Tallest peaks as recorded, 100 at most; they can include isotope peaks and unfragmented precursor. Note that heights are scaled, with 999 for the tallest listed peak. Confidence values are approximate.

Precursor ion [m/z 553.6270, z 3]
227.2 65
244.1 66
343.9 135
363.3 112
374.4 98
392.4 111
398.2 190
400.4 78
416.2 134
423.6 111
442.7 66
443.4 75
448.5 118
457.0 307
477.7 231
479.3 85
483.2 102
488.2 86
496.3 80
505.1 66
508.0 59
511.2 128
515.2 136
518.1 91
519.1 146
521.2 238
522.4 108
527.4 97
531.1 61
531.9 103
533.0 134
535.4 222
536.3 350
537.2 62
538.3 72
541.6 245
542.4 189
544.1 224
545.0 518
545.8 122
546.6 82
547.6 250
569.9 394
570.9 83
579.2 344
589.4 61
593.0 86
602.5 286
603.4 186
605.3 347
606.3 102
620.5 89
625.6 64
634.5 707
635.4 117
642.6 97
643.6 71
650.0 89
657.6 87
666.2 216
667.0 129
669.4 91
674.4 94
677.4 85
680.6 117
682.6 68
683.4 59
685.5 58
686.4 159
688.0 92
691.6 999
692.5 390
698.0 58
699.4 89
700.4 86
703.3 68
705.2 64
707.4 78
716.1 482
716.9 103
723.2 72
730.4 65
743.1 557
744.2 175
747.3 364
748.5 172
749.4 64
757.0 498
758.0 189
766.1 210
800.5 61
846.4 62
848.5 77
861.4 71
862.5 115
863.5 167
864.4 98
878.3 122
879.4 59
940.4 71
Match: RREPFLLPEENMK
Match probability: 99%
Chemical formula: C73H119N21O21S
Precursor mass error: -1.1 ppm
Explained intensity: 25%
Measured neutral mass: 1657.859 Da
Residues the ladder does not order: R1-F5, P8-E9
Fragment annotation:
343.9 b5^2
400.4 b6^2
457.0 b7^2
521.2 y4
569.9 b9^2
634.5 b10^2
686.4 b5
691.6 b11^2
747.3 y6
748.5 y6 13C
757.0 b12^2

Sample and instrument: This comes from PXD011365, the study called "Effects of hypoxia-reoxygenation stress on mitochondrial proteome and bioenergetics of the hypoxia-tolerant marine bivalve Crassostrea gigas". Organism: Magallana gigas. Conditions of this sample: material: gill mitochondria; extract: phosphoprotein-enriched mitochondrial proteins. Peptides were produced with trypsin as the protease. Peptides were fragmented with CID. MS2 resolution: low (0.5 m/z tolerance).